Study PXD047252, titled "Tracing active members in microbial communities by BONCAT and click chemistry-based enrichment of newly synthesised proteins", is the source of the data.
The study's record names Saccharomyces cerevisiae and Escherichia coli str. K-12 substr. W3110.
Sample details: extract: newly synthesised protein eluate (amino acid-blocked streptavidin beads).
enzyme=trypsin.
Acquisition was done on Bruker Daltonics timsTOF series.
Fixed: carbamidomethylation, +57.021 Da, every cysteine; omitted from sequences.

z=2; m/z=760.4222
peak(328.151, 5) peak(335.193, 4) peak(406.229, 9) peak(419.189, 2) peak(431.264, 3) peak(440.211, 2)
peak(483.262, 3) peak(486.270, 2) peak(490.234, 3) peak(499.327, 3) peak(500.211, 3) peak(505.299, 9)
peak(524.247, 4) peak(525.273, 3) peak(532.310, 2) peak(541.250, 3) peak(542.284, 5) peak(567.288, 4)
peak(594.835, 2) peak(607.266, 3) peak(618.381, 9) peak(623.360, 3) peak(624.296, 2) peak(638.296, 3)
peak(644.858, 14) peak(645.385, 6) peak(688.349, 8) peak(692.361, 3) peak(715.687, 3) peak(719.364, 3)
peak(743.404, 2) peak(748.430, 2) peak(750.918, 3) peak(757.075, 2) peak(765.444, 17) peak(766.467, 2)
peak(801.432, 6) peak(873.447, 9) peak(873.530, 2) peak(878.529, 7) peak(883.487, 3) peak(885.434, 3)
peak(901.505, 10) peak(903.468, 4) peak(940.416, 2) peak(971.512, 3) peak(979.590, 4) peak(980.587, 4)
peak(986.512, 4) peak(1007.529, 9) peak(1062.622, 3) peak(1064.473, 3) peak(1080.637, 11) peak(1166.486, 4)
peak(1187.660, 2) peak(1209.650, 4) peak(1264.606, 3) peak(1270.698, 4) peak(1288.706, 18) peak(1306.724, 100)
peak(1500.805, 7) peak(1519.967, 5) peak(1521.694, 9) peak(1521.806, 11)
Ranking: {"VNPETTLFLVASKT": 0.99}
Modified residues: none | Elemental formula: C69H114N16O22 | From protein: Glucose-6-phosphate isomerase (pgi, P0A6T2) | Residues: 196-209 | Species: Escherichia coli | Precursor neutral mass: 1518.830 Da | Cleavage: one end was not made by the enzyme
Ion assignments:
335.193: y3
406.229: y4
505.299: y5
618.381: y6
765.444: y7
878.529: y8
979.590: y9
1080.637: y10
1209.650: y11
1306.724: y12
440.211: b4
748.430: y7-17
431.264: y8-17^2
1062.622: y10-18
532.310: y10-17^2
1288.706: y12-18
644.858: y12-18^2
624.296: b6-18
885.434: b8-17
328.151: internal PET
542.284: internal PETTL
980.587: y9 iso1